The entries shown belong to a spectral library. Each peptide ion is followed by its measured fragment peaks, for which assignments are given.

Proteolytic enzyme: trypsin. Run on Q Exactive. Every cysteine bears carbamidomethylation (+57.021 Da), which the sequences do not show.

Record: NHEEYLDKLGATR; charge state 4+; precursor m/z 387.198
(102.056 57)[immonium E] (110.072 135)[immonium H] (119.050 103) (120.082 47)
(129.103 514) (130.087 27) (136.076 1000)[immonium Y] (147.113 45)
(158.093 62)[y1-17] (166.062 29) (173.129 28) (175.120 160)[y1]
(187.145 25) (190.061 28) (199.181 44) (201.124 32)
(207.089 26) (209.091 51) (217.073 29) (218.057 22)
(223.167 28) (224.115 22)[a2] (226.120 138) (235.083 160)[b2-17]
(244.130 91)[int DK] (249.161 64) (250.154 30)[y5-18^2+] (252.110 358)[b2]
(259.141 51)[y2-17] (276.167 44)[y2] (307.144 51) (314.694 23)[y6-17^2+]
(339.204 50) (346.117 22) (347.206 34)[y3] (357.215 33)[int LDK]
(359.242 22) (363.141 36)[b3-18] (364.126 72)[b3-17] (367.209 27)
(378.141 28) (381.152 186)[b3] (385.138 22) (404.226 550)[y4]
(406.136 32) (424.148 32) (437.764 24) (446.272 51)
(452.226 26) (452.288 24) (493.169 55)[b4-17] (499.301 100)[y5-18]
(510.197 199)[b4] (517.310 558)[y5] (531.266 30) (533.213 30)
(548.288 26) (641.227 24) (645.407 210)[y6] (661.373 27)
(673.260 26)[b5] (742.423 34)[y7-18] (760.431 195)[y7] (964.337 24)
Estimated probability: 99%

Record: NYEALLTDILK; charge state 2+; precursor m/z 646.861
(102.055 76)[immonium E] (107.050 40) (120.081 164) (129.103 147)[y1-18]
(130.087 95)[y1-17] (136.076 1000)[immonium Y] (146.060 227) (147.113 200)[y1]
(155.081 23) (169.133 30) (173.128 25) (175.120 23)
(183.077 27)[int EA-18] (185.129 47)[int AL] (188.071 77) (191.082 111)
(197.129 25)[int LT-18] (199.181 51)[int LL-28] (201.087 105)[int EA] (201.123 98)[int DI-28]
(205.098 44) (215.140 39)[int LT] (217.082 41)[int TD] (227.175 92)[int LL]
(229.119 43)[int DI] (233.092 325) (242.077 144) (250.119 956)[a2]
(260.198 179)[y2] (261.087 195)[b2-17] (265.118 70)[int YE-28] (278.114 264)[b2]
(293.114 47)[int YE] (298.213 55)[int ALL] (312.156 108)[int LTD-18] (314.172 127)[int EAL]
(330.167 262)[int LTD] (334.090 29) (364.153 33)[int YEA] (373.104 24)
(373.282 82)[y3] (374.134 40) (390.130 46)[b3-17] (401.204 24)
(407.158 275)[b3] (415.256 33) (443.140 83) (443.251 200)[int LLTD]
(488.309 89)[y4] (496.276 42) (514.290 53) (556.332 34)
(582.346 29) (589.354 190)[y5] (643.336 46) (673.318 30)
(702.440 149)[y6] (815.515 47) (816.529 43) (886.558 150)[y8]
(1015.598 115)[y9] (1155.175 39) (1188.637 36) (1317.744 36)
Estimated probability: 99%